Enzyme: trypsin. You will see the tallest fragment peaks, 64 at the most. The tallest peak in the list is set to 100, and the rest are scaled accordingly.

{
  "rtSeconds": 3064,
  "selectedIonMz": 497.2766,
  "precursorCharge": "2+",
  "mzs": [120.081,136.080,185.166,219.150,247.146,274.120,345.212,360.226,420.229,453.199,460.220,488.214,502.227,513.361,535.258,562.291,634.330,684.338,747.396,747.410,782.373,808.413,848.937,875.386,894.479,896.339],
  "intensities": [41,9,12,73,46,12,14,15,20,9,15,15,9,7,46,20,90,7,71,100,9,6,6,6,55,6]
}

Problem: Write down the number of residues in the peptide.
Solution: 8 residues.

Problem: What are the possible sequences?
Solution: VFLVDC[+57.0215]LK 0.99

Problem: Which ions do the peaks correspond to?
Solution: 120.081 is Imm-F; 219.150 is a2; 247.146 is b2; 360.226 is b3; 420.229 is y3; 535.258 is y4; 634.330 is y5; 747.410 is y6; 894.479 is y7